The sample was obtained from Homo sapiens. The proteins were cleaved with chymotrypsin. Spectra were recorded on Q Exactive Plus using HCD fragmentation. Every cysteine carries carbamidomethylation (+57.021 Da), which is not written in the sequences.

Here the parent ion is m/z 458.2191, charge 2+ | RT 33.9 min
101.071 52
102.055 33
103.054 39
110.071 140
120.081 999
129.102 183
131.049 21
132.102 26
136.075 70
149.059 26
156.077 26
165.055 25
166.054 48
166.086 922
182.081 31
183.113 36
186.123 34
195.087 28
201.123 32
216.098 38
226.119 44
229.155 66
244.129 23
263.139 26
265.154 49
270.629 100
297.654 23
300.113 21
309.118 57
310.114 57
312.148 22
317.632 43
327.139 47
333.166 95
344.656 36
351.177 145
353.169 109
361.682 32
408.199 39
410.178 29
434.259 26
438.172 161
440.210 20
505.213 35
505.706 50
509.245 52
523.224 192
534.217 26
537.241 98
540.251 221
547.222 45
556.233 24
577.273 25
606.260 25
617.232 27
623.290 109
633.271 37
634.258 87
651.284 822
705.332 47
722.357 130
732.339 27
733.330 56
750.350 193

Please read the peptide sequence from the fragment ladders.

The uncharged mass of the precursor at m/z 458.2191 (2+) is 914.424 Da.

b series, reading in from the N-terminus, initial value a proton (1.007):
b? 351.177: +350.170 = residues left unassigned
b? 408.199: +57.022 = G
b? 523.224: +115.025 = D
b? 651.284: +128.060 = Q
b? 750.350: +99.066 = V
MH+ - H2O - last b ion: 147.07 = F

So far the sequence reads [gap 350.170]GDQVF, with masses in place of the unread parts.

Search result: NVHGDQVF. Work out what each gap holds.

- NVH: calculated 350.170, observed 350.170
The whole peptide comes to 914.425 Da, against 914.424 measured.

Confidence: confident
Ion assignments: 166.086 is y1; 265.154 is y2; 351.177 is b3; 408.199 is b4; 523.224 is b5; 651.284 is b6; 750.350 is b7; 333.166 is b3-H2O; 505.213 is b5-H2O; 633.271 is b6-H2O; 634.258 is b6-NH3; 317.632 is b6-NH3^2+; 732.339 is b7-H2O; 733.330 is b7-NH3; 186.123 is a2; 623.290 is a6; 722.357 is a7; 195.087 is int(HG); 310.114 is int(HGD); 438.172 is int(HGDQ); 101.071 is immonium Q; 110.071 is immonium H; 120.081 is immonium F